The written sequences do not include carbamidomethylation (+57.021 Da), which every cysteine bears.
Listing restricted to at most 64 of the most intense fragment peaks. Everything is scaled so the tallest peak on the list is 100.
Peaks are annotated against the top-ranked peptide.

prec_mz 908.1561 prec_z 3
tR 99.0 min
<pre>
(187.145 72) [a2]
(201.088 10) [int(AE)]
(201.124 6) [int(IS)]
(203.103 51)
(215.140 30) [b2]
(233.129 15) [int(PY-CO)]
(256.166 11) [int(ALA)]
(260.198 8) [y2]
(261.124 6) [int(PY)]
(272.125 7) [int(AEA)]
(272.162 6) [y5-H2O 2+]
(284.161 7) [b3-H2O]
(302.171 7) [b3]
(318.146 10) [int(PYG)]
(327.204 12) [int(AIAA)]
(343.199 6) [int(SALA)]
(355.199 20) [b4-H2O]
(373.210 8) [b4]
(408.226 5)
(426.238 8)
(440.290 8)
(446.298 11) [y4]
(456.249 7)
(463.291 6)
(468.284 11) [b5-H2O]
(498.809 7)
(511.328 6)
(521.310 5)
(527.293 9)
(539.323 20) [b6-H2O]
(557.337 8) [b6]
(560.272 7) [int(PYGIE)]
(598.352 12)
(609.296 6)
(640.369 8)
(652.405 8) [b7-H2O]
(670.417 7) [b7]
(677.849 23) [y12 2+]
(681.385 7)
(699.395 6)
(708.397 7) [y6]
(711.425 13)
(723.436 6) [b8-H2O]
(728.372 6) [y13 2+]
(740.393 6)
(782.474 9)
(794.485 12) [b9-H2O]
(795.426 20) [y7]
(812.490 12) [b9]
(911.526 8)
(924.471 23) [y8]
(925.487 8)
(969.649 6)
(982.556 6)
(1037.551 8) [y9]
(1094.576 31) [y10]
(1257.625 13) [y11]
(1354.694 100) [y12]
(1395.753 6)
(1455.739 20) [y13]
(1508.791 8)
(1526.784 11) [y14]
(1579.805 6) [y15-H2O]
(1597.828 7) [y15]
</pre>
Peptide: TISALAIAALAEAATPYGIESFDSVLK (highly likely)
PTMs: none; Precursor mass error: -0.4 ppm; Observed mass: 2721.446 Da

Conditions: Biological source: Homo sapiens. Experimental condition: time: 1 h; method: label-free. Proteins were digested with trypsin. Which fragmentation method? HCD.